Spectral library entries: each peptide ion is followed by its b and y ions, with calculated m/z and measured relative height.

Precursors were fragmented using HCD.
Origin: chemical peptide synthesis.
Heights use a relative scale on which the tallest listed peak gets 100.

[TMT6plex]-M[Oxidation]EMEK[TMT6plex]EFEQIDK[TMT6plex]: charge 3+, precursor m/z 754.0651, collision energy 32
376.276|100 y1
377.206|5 b1
491.303|30 y2
506.248|8 b2
562.298|8 b5^2
604.387|24 y3
626.820|23 b6^2
637.289|3 b3
700.354|16 b7^2
747.932|33 y8^2
764.875|27 b8^2
766.331|8 b4
812.453|10 y9^2
828.904|26 b9^2
861.488|17 y5
877.974|28 y10^2
885.446|9 b10^2
942.495|33 y11^2
942.960|49 b11^2
1008.556|26 y6
1137.599|8 y7

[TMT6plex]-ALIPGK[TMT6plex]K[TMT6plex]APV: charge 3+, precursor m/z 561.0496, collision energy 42
215.139|17 y2
286.176|1 y3
301.207|56 b1
414.291|100 b2
519.857|6 b6^2
527.375|68 b3
529.360|9 y6^2
577.887|61 y7^2
634.429|11 y8^2
643.434|9 y4
681.450|2 b5
690.971|4 y9^2
698.486|5 b7^2
1057.713|3 y6
1154.766|20 y7
1267.850|1 y8

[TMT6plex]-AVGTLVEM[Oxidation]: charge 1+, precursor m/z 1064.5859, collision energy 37
166.053|6 y1
301.207|47 b1
400.276|34 b2
457.297|30 b3
558.345|100 b4
671.429|61 b5
770.497|38 b6
899.540|39 b7

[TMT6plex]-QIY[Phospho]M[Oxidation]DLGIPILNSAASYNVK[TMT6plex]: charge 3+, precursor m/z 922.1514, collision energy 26
376.276|29 y1
475.344|9 y2
589.387|18 y3
752.450|22 y4
753.430|70 y12^2
839.482|33 y5
910.520|34 y6
976.405|10 b5
981.557|9 y7
1068.589|11 y8
1089.489|7 b6
1146.510|22 b7
1182.632|16 y9
1259.594|100 b8
1295.716|5 y10
1469.731|6 b10
1505.853|13 y12

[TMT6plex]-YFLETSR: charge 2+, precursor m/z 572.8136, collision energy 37
175.119|69 y1
262.151|10 y2
363.199|44 y3
393.234|44 b1
492.241|10 y4
540.302|85 b2
605.325|17 y5
653.386|74 b3
752.394|50 y6
782.429|100 b4
883.476|26 b5

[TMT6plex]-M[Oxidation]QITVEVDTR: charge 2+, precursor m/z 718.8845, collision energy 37
175.119|12 y1
276.167|100 y2
377.206|3 b1
391.194|1 y3
490.262|4 y4
505.264|3 b2
618.348|2 b3
619.305|1 y5
718.373|12 y6
719.396|9 b4
818.464|1 b5
819.421|4 y7
932.505|3 y8
947.507|2 b6
1060.563|4 y9
1161.602|2 b8

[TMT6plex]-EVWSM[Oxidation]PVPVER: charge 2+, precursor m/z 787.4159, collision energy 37
175.119|63 y1
304.162|7 y2
359.213|100 b1
458.281|70 b2
500.283|34 y4
599.351|3 y5
644.361|42 b3
696.404|44 y6
731.393|45 b4
843.439|2 y7
878.428|15 b5
930.471|3 y8
1074.549|4 b7
1116.551|2 y9
1399.713|2 b10

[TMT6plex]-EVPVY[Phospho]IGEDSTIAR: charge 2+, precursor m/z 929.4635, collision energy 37
175.119|23 y1
246.156|8 y2
359.213|100 b1
458.281|66 b2
460.288|3 y4
547.320|45 y5
555.334|5 b3
654.402|11 b4
662.347|7 y6
700.826|4 y12^2
791.389|1 y7
848.411|11 y8
897.432|11 b5
961.495|6 y9
1010.516|4 b6
1196.580|1 b8
1204.525|4 y10
1311.607|3 b9
1400.646|23 y12
1499.714|4 y13

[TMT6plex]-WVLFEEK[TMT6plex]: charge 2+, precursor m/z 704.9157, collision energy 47
376.276|31 y1
416.250|100 b1
505.318|18 y2
515.318|53 b2
628.402|23 b3
634.361|11 y3
775.470|6 b4
781.429|12 y4
894.513|7 y5
904.513|4 b5
993.582|3 y6

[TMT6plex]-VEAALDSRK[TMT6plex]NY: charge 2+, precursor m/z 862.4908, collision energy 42
329.239|33 b1
448.761|10 y5^2
458.281|49 b2
529.318|36 b3
600.355|33 b4
633.854|5 y9^2
653.382|20 y3
713.440|12 b5
771.954|3 b10^2
809.483|5 y4
828.466|50 b6
896.515|100 y5
915.498|7 b7
1011.542|8 y6
1195.663|5 y8
1266.700|13 y9
1395.743|13 y10